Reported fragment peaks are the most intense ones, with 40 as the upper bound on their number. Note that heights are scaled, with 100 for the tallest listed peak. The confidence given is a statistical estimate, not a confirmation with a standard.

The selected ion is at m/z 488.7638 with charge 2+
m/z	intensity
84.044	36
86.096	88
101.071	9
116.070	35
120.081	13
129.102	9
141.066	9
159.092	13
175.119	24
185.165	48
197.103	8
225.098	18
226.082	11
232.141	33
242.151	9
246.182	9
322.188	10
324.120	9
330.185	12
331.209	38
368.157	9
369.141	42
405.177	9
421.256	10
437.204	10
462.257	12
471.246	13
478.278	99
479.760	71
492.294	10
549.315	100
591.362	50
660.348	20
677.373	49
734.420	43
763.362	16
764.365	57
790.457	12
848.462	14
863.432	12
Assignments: 175.119 is y1+ +R, 322.188 is y2+ +F, 421.256 is y3+ +V, 492.294 is y4+ +A, 549.315 is y5+ +G, 677.373 is y6+ +Q, 790.457 is y7+ +L, 660.348 is y6-NH3+, 479.760 is precursor-H2O++, 84.044 is imm Q-NH3, 86.096 is imm L/I, 101.071 is imm Q, 120.081 is imm F
Candidate: ADLQGAVFR 0.99
Modifications: none | Calculated monoisotopic mass: 975.5138 Da | Error: -0.7 ppm | Bonds covered: 7 of 8 | Protein: Thylakoid lumenal 17.4 kDa protein (KIW84_052352, A0A9D4WPU8) | Taxon: Pisum sativum | Measured neutral mass: 975.513 Da | Residues whose order the peaks leave open: A1-D2

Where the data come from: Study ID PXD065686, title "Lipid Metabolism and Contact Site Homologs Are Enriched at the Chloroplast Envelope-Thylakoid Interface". This one is from Lathyrus oleraceus. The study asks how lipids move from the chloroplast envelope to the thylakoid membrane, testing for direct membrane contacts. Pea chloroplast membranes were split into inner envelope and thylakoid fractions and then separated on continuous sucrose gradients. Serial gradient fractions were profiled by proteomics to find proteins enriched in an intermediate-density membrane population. The digesting enzyme was trypsin. The data come from Orbitrap Eclipse.